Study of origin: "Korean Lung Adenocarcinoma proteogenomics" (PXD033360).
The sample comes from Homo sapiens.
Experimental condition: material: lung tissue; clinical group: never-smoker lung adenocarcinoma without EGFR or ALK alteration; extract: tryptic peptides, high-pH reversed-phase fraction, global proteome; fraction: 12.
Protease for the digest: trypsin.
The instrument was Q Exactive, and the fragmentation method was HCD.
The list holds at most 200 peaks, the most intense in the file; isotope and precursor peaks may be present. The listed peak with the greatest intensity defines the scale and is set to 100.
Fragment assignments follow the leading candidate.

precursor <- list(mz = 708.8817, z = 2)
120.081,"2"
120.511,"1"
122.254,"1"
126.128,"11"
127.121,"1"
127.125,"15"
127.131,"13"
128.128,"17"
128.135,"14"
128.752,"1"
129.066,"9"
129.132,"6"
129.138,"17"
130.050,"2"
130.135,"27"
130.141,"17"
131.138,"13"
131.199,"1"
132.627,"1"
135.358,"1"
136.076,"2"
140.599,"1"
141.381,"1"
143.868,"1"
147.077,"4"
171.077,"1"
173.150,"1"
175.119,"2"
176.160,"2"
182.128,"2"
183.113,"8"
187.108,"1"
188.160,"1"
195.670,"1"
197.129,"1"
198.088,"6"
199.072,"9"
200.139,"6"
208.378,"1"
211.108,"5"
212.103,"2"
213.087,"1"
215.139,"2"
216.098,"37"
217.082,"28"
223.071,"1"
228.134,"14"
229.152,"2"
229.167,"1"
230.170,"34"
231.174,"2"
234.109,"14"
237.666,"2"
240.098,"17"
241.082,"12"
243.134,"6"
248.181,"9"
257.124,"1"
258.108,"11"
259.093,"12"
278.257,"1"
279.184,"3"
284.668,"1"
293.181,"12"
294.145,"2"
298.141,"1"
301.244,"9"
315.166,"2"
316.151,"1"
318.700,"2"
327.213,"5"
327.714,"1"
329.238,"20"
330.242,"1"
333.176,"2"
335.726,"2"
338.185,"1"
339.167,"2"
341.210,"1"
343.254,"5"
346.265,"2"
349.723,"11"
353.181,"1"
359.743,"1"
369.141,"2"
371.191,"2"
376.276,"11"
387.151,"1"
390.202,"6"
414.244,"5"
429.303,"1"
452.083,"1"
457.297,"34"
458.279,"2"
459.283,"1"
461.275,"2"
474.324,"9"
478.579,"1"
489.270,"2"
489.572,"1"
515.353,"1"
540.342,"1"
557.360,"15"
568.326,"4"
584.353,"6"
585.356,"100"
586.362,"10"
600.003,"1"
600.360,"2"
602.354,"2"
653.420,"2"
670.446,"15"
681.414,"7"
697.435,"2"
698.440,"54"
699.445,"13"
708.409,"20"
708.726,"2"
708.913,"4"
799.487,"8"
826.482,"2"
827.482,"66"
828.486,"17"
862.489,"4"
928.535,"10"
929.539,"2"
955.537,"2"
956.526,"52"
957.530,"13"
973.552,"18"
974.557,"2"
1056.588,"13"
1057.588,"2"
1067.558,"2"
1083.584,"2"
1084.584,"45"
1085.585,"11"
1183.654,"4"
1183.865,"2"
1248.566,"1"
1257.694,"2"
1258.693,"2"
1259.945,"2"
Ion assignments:
mz,ion
234.109,y2 +QS
333.176,y3 +V
329.238,b1 +(+229.16)-V
457.297,b2 +Q
585.356,b3 +Q
698.440,b4 +L
827.482,b5 +E
956.526,b6 +E
1084.584,b7 +Q
1183.654,b8 +V
216.098,y2-H2O
217.082,y2-NH3
315.166,y3-H2O
316.151,y3-NH3
568.326,b3-NH3
681.414,b4-NH3
1067.558,b7-NH3
301.244,a1
429.303,a2
557.360,a3
670.446,a4
799.487,a5
928.535,a6
1056.588,a7
200.139,int(QV-CO)
215.139,int(LE-CO)
228.134,int(QV)
240.098,int(EQ-H2O)
241.082,int(EE-H2O)
243.134,int(LE)
257.124,int(QQ)
258.108,int(EQ)
259.093,int(EE)
353.181,int(QLE-H2O)
369.141,int(EEQ-H2O)
371.191,int(QLE)
387.151,int(EEQ)
230.170,cleaved tag
126.128,reporter ion
127.121,reporter ion
127.125,reporter ion
127.131,reporter ion
128.128,reporter ion
128.135,reporter ion
129.132,reporter ion
129.138,reporter ion
130.135,reporter ion
130.141,reporter ion
131.138,reporter ion
231.174,cleaved tag 13C
330.242,b1 13C
586.362,b3 13C
699.445,b4 13C
828.486,b5 13C
929.539,a6 13C
957.530,b6 13C
1057.588,a7 13C
1085.585,b7 13C
Candidate peptides:
1) (+229.16)-VQQLEEQVQS: 99%
Modifications: a TMT 6/10/11-plex tag on the N-terminus; Theoretical neutral mass: 1415.7459 Da; Intensity explained: 77%; Protein match: EMILIN-1 (EMILIN1, Q9Y6C2); Protein's organism: Homo sapiens; Neutral mass: 1415.749 Da; Termini: one end was not made by the enzyme; Order not shown by the fragments: Q9-S10